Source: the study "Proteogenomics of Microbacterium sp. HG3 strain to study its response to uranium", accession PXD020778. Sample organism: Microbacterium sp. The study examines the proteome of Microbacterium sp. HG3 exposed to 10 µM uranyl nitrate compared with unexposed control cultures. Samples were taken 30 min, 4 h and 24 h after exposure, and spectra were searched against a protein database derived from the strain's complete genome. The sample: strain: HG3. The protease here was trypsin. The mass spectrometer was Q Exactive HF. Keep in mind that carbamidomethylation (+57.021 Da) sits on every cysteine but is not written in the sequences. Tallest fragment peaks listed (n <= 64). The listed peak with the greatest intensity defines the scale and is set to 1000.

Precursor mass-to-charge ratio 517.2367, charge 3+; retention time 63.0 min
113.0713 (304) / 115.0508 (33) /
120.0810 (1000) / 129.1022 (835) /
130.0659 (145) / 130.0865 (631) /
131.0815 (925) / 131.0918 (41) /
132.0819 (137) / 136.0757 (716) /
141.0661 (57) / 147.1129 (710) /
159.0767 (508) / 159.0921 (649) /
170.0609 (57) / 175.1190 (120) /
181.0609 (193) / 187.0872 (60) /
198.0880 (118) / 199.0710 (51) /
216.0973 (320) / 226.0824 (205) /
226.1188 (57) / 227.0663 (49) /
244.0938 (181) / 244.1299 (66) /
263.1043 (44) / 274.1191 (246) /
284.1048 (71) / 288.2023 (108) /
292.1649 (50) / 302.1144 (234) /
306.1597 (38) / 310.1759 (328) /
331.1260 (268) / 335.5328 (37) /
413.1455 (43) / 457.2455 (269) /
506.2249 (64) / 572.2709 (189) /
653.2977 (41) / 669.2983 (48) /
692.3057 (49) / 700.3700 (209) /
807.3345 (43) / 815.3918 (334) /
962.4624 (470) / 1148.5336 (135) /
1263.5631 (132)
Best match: ASQDWFDKDFYK, secure, 99%
PTMs: none
Precursor mass error: -0.2 ppm
Residues whose order the peaks leave open: A1-S2
Fragment annotation: 147.1129 = y1, 310.1759 = y2, 457.2455 = y3, 572.2709 = y4, 700.3700 = y5, 815.3918 = y6, 962.4624 = y7, 1148.5336 = y8, 1263.5631 = y9, 159.0767 = b2, 129.1022 = y1-H2O, 130.0865 = y1-NH3, 292.1649 = y2-H2O, 141.0661 = b2-H2O, 131.0815 = a2, 198.0880 = internal SQ-H2O, 216.0973 = internal SQ, 244.0938 = internal QD, 244.1299 = internal DK, 263.1043 = internal FD, 274.1191 = internal DW-CO, 302.1144 = internal DW, 331.1260 = internal SQD, 506.2249 = internal FDKD, 120.0810 = imm F, 136.0757 = imm Y, 159.0921 = imm W, 131.0918 = y1-NH3 13C